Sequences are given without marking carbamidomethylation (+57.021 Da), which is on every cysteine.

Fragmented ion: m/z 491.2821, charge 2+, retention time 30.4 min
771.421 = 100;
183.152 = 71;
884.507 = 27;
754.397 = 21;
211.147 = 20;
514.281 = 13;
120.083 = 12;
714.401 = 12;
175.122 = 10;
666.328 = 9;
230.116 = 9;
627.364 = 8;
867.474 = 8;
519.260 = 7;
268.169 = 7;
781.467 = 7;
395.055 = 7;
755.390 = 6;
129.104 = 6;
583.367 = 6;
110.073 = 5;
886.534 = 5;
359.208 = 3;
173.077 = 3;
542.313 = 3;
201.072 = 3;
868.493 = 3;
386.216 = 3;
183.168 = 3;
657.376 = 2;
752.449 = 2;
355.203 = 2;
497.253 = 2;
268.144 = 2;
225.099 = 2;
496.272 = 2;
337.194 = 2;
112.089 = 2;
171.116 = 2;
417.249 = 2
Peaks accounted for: [(230.116, "y_2"), (386.216, "y_3"), (514.281, "y_4"), (627.364, "y_5"), (714.401, "y_6"), (771.421, "y_7"), (884.507, "y_8"), (211.147, "b_2"), (268.169, "b_3"), (355.203, "b_4"), (752.449, "b_7"), (496.272, "y_4-H2O"), (497.253, "y_4-NH3"), (754.397, "y_7-NH3"), (867.474, "y_8-NH3"), (337.194, "b_4-H2O"), (183.152, "a_2"), (171.116, "int LG"), (112.089, "imm(R-NH3)")]
Suggested sequence: PLGSIQRPN, probability 99%
Modified residues: none

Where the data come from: Source species: Homo sapiens. The experiment used HCD for fragmentation.